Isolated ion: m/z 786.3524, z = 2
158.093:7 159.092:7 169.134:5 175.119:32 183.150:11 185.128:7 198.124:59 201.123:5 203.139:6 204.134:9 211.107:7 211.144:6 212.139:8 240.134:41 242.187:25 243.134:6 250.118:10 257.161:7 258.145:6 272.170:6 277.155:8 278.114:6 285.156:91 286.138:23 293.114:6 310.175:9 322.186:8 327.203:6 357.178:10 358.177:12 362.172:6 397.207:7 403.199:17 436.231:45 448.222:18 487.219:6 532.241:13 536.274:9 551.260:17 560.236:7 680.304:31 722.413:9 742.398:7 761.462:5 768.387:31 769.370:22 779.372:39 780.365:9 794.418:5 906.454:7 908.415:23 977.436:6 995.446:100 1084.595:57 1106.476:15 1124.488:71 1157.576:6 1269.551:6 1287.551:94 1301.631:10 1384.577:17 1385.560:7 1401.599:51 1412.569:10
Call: [Carbamidomethyl]-LNYESEVEDNFR, 0.80 / none of these, 0.20
Precursor neutral mass: 1570.690 Da
Peak assignments: 995.446 (y(8)+), 1287.551 (y(10)+), 285.156 (b(2)+), 1124.488 (y(9)+), 1401.599 (y(11)+), 436.231 (y(3)+), 779.372 (y(6)+), 175.119 (y(1)+), 680.304 (y(5)+), 908.415 (y(7)+), 448.222 (b(3)+), 551.260 (y(4)+), 1384.577 (y(11)-NH3+), 1106.476 (y(9)-H2O+), 250.118 (internal-NY-CO), 322.186 (y(2)+), 560.236 (b(4)-NH3+), 158.093 (y(1)-NH3+), 257.161 (a(2)+), 1269.551 (y(10)-H2O+), 293.114 (internal-YE), 278.114 (internal-NY), 977.436 (y(8)-H2O+)

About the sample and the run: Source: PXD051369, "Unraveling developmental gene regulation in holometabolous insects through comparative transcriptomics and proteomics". The sample analysed here came from Bombyx mori. Experimental condition: material: whole animal; time: egg, freshly laid (white); stage: egg. For digestion, trypsin was used. Which instrument and fragmentation? Orbitrap Exploris 480 and HCD.